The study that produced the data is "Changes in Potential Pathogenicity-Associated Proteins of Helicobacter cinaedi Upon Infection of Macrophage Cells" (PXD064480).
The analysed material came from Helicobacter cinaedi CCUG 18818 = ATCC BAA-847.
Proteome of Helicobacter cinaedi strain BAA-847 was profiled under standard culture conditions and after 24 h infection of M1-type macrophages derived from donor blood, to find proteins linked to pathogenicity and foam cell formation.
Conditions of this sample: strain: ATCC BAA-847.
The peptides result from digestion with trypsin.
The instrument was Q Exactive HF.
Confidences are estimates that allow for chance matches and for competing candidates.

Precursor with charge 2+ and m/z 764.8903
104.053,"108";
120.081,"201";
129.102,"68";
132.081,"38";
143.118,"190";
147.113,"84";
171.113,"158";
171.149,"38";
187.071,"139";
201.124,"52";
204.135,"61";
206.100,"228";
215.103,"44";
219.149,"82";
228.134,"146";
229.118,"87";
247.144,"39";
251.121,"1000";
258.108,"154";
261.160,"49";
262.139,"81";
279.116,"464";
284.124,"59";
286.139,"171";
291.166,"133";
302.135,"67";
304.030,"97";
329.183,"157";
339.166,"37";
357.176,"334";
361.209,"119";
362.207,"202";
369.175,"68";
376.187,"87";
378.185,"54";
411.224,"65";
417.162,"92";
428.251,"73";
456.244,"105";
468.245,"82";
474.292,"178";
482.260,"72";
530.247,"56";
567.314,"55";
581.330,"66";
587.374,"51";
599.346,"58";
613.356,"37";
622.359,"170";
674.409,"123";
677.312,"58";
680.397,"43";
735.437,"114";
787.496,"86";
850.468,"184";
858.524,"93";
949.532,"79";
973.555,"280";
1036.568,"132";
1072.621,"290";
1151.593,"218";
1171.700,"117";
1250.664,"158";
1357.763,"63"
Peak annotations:
104.053 Imm-M
120.081 Imm-F
129.102 y1-H2O+
147.113 y1+
201.124 internal DI-CO
204.135 y2+
215.103 internal VD
219.149 internal FV-CO
229.118 internal DI
247.144 internal FV
251.121 a2+
261.160 internal IF
279.116 b2+
284.124 internal VDS-H2O
291.166 y3+
302.135 internal VDS
329.183 internal IASG
362.207 y4+
376.187 internal DIF
378.185 b3+
417.162 internal DSVD
622.359 y6+
735.437 y7+
850.468 y8+
949.532 y9+
1036.568 y10+
1151.593 y11+
1250.664 y12+
Interpretation: MFVDSVDIFIASGK
Confidence: secure
Chemical formula: C70H109N15O21S
Calculated monoisotopic mass: 1527.7643 Da
Error: +1.1 ppm
Cleavages seen: 11 of 13
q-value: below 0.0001
Protein match: GTPase Obg (obgE, A0AAI8MM32)
Location: 1-14
Precursor neutral mass: 1527.766 Da
Order not fixed by the main ion series: M1-F2, F9-I10
Probable second peptide in the scan: VAGEVVDALSIIVDK (2+, m/z 764.44): b2+ 171.113, b3+ 228.134, y2+ 262.139, b4+ 357.176, y3+ 361.209, b5+ 456.244, y4+ 474.292, y5+ 587.374, y6+ 674.409, y7+ 787.496, y8+ 858.524, y9+ 973.555, y10+ 1072.621, y11+ 1171.700, y13+ 1357.763